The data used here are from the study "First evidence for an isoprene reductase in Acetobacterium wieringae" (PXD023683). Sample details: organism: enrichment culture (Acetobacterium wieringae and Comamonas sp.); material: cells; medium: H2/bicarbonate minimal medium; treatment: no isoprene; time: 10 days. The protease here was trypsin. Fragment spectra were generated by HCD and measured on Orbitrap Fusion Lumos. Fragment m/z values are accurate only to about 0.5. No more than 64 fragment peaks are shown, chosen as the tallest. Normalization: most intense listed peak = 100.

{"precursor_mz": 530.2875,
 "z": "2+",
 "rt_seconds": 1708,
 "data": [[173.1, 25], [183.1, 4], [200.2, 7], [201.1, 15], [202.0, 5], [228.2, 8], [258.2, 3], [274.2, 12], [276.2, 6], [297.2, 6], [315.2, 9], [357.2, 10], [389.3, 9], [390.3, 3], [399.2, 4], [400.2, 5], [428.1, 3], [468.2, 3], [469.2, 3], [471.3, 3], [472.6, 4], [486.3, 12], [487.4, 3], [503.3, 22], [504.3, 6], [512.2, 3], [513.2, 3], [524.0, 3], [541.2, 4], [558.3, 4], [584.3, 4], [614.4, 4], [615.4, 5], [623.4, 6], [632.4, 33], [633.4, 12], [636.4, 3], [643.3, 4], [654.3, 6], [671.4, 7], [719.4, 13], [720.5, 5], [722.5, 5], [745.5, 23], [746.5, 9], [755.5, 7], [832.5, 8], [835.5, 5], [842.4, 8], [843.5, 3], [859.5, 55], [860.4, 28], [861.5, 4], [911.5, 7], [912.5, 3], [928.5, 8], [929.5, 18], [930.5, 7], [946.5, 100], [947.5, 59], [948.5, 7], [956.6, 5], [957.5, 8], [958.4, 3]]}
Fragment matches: 276.2 -> y2, 389.3 -> y3, 503.3 -> y4, 632.4 -> y5, 745.5 -> y6, 859.5 -> y7, 946.5 -> y8, 201.1 -> b2, 315.2 -> b3, 671.4 -> b6, 258.2 -> y2-H2O, 486.3 -> y4-NH3, 614.4 -> y5-H2O, 615.4 -> y5-NH3, 842.4 -> y7-NH3, 928.5 -> y8-H2O, 929.5 -> y8-NH3, 183.1 -> b2-H2O, 297.2 -> b3-H2O, 654.3 -> b6-NH3, 173.1 -> a2, 390.3 -> y3 isotope, 487.4 -> y4-NH3 isotope, 504.3 -> y4 isotope, 633.4 -> y5 isotope, 746.5 -> y6 isotope, 843.5 -> y7-NH3 isotope, 860.4 -> y7 isotope, 930.5 -> y8-NH3 isotope, 947.5 -> y8 isotope
Peptide call: ISNLENLEK
How sure: almost certain, 99%
Next best: none in contention
Modified residues: none; Chemical formula: C45H78N12O17; Residues the ladder does not order: E8-K9